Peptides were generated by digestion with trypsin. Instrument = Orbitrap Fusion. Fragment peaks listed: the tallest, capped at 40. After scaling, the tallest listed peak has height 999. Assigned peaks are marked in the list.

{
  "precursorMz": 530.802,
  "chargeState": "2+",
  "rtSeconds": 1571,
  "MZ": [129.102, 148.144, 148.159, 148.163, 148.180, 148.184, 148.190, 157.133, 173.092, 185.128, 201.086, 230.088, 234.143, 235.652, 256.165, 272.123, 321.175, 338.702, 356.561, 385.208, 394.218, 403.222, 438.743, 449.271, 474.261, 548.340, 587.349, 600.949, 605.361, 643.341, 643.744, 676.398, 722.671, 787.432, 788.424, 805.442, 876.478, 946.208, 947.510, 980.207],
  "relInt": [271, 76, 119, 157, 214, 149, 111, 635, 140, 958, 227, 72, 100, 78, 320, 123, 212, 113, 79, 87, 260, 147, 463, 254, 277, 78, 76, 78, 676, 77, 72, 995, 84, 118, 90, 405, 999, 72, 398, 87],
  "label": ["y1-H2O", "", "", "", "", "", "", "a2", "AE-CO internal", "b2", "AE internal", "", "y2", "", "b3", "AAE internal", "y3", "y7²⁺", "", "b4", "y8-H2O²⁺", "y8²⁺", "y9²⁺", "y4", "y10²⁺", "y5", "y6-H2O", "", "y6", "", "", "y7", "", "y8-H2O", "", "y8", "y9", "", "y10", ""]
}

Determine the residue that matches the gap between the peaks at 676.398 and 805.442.
Spacing 129.044 -> glutamate (E), residue mass 129.043.

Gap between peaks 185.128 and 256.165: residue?
The spacing of 71.037 matches alanine (A), whose residue mass is 71.037.

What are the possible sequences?
LAAEAGVKSSK, probability 0.99